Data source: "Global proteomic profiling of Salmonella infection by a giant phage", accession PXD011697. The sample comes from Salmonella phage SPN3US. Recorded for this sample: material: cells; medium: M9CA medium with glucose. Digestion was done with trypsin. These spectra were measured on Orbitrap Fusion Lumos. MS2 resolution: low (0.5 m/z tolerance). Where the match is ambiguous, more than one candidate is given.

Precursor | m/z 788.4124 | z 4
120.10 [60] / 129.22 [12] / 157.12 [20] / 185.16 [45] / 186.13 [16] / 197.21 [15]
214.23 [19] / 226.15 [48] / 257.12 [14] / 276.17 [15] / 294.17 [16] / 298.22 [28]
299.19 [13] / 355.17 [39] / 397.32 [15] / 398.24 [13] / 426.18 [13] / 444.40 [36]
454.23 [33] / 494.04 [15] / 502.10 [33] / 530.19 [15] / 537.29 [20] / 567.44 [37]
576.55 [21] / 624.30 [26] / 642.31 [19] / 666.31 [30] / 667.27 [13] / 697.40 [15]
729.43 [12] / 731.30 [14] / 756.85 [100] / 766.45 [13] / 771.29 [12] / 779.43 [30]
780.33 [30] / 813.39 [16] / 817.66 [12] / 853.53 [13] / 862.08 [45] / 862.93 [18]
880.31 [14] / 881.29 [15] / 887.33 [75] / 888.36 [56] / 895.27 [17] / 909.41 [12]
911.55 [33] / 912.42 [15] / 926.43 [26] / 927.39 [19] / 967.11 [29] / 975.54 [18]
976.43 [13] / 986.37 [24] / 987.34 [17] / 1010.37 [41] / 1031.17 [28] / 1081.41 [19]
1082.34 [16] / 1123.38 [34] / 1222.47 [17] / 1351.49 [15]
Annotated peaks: y2 +FK = 294.17 | y4 +NE = 537.29 | y5 +E = 666.31 | y6 +L = 779.43 | y7 +T = 880.31 | y9 +SN = 1081.41 | y15(2+) = 862.08 | y16(2+) +V = 911.55 | y17(2+) +Q = 975.54 | y20(3+) +LFQ = 780.33 | b2 +IA = 185.16 | b3 +I = 298.22 | b4 +V = 397.32 | b6 +NM = 642.31 | b8 +GN = 813.39 | b9 +L = 926.43 | b18(2+) = 986.37 | y2-18 = 276.17 | b6-18 = 624.30 | b9-17 = 909.41 | a2 = 157.12 | Imm-F = 120.10 | y5 iso1 = 667.27 | b9 iso1 = 927.39 | y9 iso1 = 1082.34
Best hit: IAIVNMGNLFQQVAQK(cam)TGVSNTLENEFK 0.65